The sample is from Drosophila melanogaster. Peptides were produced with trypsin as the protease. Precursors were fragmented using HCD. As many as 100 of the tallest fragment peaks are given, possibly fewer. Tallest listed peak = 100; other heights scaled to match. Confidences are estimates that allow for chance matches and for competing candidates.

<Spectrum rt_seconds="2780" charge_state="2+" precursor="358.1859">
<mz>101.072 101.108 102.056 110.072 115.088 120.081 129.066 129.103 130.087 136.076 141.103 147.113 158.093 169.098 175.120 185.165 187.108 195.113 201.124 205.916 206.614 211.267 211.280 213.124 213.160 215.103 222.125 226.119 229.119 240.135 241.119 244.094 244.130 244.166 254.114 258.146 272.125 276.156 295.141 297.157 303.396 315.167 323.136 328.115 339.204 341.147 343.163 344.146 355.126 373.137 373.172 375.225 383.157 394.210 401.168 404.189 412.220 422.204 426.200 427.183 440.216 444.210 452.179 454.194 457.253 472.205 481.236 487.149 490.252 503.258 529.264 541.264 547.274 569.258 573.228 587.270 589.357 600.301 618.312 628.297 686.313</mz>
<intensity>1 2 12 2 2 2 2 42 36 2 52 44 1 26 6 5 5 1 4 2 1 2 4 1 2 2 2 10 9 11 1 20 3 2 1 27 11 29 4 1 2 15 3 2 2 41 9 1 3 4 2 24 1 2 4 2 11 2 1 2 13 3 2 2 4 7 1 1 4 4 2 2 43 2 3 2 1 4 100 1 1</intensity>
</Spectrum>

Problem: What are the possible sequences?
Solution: PAGDVEK
Confidence: 99%
Close rivals: nothing close

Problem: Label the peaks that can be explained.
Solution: 101.072 -> int. AG-CO, 101.108 -> Imm-K, 102.056 -> Imm-E, 129.066 -> int. AG, 129.103 -> y1-H2O+, 130.087 -> y1-NH3+, 141.103 -> a2+, 147.113 -> y1+, 169.098 -> b2+, 187.108 -> int. DV-CO, 201.124 -> int. VE-CO, 215.103 -> int. DV, 226.119 -> b3+, 229.119 -> int. VE, 244.094 -> int. AGD, 258.146 -> y2-H2O+, 272.125 -> int. GDV, 276.156 -> y2+, 323.136 -> b4-H2O+, 341.147 -> b4+, 343.163 -> int. AGDV, 344.146 -> int. DVE, 375.225 -> y3+, 401.168 -> int. GDVE, 412.220 -> a5+, 422.204 -> b5-H2O+, 440.216 -> b5+, 490.252 -> y4+, 529.264 -> y5-H2O+, 541.264 -> a6+, 547.274 -> y5+, 569.258 -> b6+, 600.301 -> y6-H2O+, 618.312 -> y6+

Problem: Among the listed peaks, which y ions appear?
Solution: y1, y2, y3, y4, y5 and y6.

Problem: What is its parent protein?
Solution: Cytochrome c-2 (Cyt-c-p, P84029), residues 4 to 10.

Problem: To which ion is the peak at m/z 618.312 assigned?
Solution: You are looking at y6+ at m/z 618.312, which corresponds to the last 6 residues (AGDVEK), charge 1+.